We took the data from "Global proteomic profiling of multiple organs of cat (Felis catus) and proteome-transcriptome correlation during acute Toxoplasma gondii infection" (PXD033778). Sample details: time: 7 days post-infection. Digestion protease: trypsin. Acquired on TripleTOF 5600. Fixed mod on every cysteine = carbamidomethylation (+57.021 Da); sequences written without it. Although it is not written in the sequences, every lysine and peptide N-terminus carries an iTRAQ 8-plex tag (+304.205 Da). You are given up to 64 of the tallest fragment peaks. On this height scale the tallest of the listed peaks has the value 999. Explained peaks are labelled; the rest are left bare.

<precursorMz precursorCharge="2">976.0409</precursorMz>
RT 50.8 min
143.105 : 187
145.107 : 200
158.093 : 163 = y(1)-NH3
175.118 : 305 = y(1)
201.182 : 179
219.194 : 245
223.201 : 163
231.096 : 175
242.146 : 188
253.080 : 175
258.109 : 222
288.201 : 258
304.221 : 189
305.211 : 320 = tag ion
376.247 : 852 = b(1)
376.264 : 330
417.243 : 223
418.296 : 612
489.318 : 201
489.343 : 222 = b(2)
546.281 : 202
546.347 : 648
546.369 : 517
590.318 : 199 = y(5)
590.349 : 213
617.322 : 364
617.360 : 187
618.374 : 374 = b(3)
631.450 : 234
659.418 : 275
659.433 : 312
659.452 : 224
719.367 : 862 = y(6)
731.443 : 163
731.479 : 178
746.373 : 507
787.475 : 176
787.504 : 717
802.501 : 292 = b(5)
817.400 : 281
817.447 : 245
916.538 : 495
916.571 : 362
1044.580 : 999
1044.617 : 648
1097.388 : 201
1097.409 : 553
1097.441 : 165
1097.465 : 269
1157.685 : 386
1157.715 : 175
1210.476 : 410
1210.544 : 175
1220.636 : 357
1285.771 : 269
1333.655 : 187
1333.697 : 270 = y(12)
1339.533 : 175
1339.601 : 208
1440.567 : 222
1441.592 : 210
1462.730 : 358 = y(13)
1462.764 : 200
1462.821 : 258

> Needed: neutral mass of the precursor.
1950.067 Da, i.e. (m/z − 1.00728) × 2.

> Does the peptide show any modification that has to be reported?
No, nothing to report.

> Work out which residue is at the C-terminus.
R (arginine).

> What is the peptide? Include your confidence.
AIELATTLDESLTNR (high)

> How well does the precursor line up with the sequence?
The calculated value is m/z 976.0361, and the resulting error is +4.9 ppm.